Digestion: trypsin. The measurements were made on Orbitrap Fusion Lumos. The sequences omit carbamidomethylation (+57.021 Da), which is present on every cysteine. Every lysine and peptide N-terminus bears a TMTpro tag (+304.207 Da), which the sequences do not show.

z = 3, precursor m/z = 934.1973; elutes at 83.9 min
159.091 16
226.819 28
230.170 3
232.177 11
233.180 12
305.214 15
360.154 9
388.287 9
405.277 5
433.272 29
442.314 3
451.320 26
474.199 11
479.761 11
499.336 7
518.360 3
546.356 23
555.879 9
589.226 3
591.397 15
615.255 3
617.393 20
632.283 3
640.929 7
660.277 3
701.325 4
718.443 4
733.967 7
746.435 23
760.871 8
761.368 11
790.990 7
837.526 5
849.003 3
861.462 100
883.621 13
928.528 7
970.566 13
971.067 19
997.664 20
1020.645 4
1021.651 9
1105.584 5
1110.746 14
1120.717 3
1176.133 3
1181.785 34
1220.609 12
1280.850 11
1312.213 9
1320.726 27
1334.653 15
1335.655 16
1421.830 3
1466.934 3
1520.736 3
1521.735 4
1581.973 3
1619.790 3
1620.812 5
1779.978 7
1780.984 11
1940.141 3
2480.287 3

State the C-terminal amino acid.
K (lysine).

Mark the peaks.
159.091	Imm-W
305.214	intact tag
360.154	internal-DPF
405.277	a1
433.272	b1
442.314	y2²⁺
451.320	y1
474.199	internal-PFN(+0.98)N
499.336	y3²⁺
518.360	a2
546.356	b2
555.879	y4²⁺
591.397	y5²⁺
617.393	b3
640.929	y6²⁺
660.277	internal-PFN(+0.98)NW
718.443	a4
733.967	y7²⁺
746.435	b4
790.990	y8²⁺
861.462	b5
883.621	y2
928.528	parent-NH3³⁺
970.566	y11²⁺
971.067	y11²⁺ 13C
997.664	y3
1105.584	b7
1110.746	y4
1181.785	y5
1220.609	b8
1280.850	y6
1334.653	b9
1335.655	b9 13C
1466.934	y7
1520.736	b10
1521.735	b10 13C
1619.790	b11

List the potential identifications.
QLAEDPFN(+0.98)NWVALNKK
Confidence: probable

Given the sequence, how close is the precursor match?
That is an error of -1.4 ppm, since the calculated m/z is 934.1986.

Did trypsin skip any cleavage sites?
Missed after K15; count 1.